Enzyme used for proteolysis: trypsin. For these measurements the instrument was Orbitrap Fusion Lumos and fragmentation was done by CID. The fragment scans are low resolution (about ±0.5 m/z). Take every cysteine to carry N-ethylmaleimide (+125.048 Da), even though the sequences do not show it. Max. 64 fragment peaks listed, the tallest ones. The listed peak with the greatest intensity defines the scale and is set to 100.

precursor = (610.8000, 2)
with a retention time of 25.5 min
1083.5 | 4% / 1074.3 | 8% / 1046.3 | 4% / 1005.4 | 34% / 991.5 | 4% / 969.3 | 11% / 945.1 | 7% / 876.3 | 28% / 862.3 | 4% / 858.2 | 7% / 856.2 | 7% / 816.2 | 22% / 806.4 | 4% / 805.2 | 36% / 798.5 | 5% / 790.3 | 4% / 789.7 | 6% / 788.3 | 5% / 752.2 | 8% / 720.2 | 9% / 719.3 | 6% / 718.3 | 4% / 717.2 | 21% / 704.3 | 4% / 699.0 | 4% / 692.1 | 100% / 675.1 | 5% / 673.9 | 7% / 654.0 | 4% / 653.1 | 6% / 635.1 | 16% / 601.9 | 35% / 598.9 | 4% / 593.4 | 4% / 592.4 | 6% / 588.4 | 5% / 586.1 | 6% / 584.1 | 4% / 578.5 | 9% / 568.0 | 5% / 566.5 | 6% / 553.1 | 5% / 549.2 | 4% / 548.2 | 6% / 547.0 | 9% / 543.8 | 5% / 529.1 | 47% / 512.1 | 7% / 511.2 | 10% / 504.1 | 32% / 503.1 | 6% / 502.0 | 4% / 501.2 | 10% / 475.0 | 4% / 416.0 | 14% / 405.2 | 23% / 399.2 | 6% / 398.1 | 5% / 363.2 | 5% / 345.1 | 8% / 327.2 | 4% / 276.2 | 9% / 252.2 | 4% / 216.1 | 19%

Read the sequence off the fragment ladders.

The uncharged mass of the precursor at m/z 610.8000 (2+) is 1219.585 Da.

With water plus a proton (19.018) as the starting point, the y ladder from the C-terminus reads:
y2 276.2: +257.2 = a gap, perhaps A + W, or E + K/Q, or R + T
y3 405.2: +129.0 = E
y4 504.1: +98.9 = V
y5 635.1: +131.0 = M
y6 692.1: +57.0 = G
y7 805.2: +113.1 = L/I
y8 876.3: +71.1 = A
y9 1005.4: +129.1 = E
How far from the last y ion to MH+? 215.2 = a gap, perhaps K/Q + S, or N + T

b-ion ladder, read starting at the N-terminus, from a single proton (1.007):
b2 216.1: +215.1 = a gap, perhaps K/Q + S, or N + T
b3 345.1: +129.0 = E
b4 416.0: +70.9 = A
b5 529.1: +113.1 = L/I
b6 586.1: +57.0 = G
b7 717.2: +131.1 = M
b8 816.2: +99.0 = V
b10 1046.3: +230.1 = a gap, perhaps D + D, or E + T, or M + V
What remains between the final b ion and the whole peptide (MH+, less water)? 156.3 = R

Across the two ladders, b 1046.3 to the complement of y 276.2: 100.9 = T

Putting the steps together: <gap 215.1>EALGMVETR. This is not a full sequence. Each L may be isoleucine.

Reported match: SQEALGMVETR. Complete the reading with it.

215.1 = SQ (calculated 215.091)
Its calculated mass is 1219.587 Da, and the precursor gives 1219.585.

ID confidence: firm, 99%
Identified fragments: 216.1 b(2) | 276.2 y(2) | 345.1 b(3) | 398.1 b(4)-H2O | 399.2 b(4)-NH3 | 405.2 y(3) | 416.0 b(4) | 501.2 a(5) | 504.1 y(4) | 511.2 b(5)-H2O | 529.1 b(5) | 568.0 b(6)-H2O | 586.1 b(6) | 601.9 prec-H2O++ | 635.1 y(5) | 692.1 y(6) | 717.2 b(7) | 718.3 b(7) isotope | 805.2 y(7) | 806.4 y(7) isotope | 816.2 b(8) | 858.2 y(8)-H2O | 876.3 y(8) | 1005.4 y(9) | 1046.3 b(10)